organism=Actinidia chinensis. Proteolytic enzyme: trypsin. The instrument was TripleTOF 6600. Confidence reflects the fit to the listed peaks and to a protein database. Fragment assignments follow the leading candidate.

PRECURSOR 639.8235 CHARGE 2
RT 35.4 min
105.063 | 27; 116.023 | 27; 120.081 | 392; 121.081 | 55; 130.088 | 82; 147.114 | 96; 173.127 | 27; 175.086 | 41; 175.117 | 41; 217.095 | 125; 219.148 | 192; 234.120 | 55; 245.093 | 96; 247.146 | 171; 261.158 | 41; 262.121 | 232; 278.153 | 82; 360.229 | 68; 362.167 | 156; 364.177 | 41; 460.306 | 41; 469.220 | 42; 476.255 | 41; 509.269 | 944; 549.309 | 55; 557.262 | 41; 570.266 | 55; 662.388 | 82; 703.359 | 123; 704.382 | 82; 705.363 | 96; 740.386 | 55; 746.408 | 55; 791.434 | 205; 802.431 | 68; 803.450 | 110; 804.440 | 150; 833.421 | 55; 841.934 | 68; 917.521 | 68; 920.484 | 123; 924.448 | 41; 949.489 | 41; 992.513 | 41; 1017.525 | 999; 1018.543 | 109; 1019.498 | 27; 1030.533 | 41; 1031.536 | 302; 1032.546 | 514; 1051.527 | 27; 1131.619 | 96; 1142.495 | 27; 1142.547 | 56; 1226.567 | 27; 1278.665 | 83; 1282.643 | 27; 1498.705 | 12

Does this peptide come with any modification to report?
No, none.

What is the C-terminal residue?
K, lysine.

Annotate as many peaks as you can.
[(120.081, "F immonium"), (130.088, "y1-17"), (147.114, "y1"), (234.120, "a2"), (245.093, "b2-17"), (262.121, "b2"), (278.153, "y2"), (509.269, "y9^2"), (549.309, "y5"), (662.388, "y6"), (791.434, "y7"), (920.484, "y8"), (1017.525, "y9")]

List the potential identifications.
FNPEEITGIMK
Match confidence: 0.99

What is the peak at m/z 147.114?
m/z 147.114 is y1: the last residue (K), charge 1+.

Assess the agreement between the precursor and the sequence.
The computed m/z is 639.8236; the error is therefore -0.1 ppm.